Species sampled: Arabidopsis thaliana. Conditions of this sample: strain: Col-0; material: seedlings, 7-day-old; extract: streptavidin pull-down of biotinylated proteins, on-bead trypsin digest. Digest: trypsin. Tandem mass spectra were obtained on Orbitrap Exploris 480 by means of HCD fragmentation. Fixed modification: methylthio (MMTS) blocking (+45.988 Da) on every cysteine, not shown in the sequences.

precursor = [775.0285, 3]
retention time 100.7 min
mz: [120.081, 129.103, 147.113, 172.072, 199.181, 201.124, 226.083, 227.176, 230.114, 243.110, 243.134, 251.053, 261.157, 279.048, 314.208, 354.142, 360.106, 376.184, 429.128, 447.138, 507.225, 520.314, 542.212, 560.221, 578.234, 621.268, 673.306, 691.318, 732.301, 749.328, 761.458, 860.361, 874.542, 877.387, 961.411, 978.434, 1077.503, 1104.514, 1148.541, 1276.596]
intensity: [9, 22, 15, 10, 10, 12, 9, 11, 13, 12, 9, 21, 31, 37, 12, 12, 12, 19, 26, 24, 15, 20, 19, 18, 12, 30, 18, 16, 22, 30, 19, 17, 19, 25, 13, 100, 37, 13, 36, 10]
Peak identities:
| m/z | ion |
|---|---|
| 129.103 | y1-18 |
| 147.113 | y1 |
| 172.072 | internal NG |
| 199.181 | internal LL-28 |
| 201.124 | internal SL |
| 227.176 | internal LL |
| 230.114 | internal TQ |
| 243.110 | internal QN |
| 243.134 | internal LE |
| 251.053 | a2 |
| 261.157 | y2 |
| 279.048 | b2 |
| 314.208 | internal SLL |
| 360.106 | b3-18 |
| 376.184 | y3 |
| 447.138 | b4-18 |
| 507.225 | y4 |
| 560.221 | b5-18 |
| 578.234 | b5 |
| 621.268 | y5 |
| 673.306 | b6-18 |
| 691.318 | b6 |
| 732.301 | y6-17 |
| 749.328 | y6 |
| 860.361 | y7-17 |
| 877.387 | y7 |
| 961.411 | y8-17 |
| 978.434 | y8 |
| 1077.503 | y9 |
| 1104.514 | b10 |
| 1148.541 | y10 |
| 1276.596 | y12 |
Candidate: ECVSLLLENGAAVTQQNMDNK
Chance of being right: 0.99
Modified residues: only the fixed ones
Formula: C94H159N27O35S3
Monoisotopic mass: 2322.0654 Da
Precursor error: -0.7 ppm
Matched intensity: 84%
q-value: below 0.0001
Measured neutral mass: 2322.064 Da
Residues the ladder does not order: E1-C2, V3-L5, L7-N9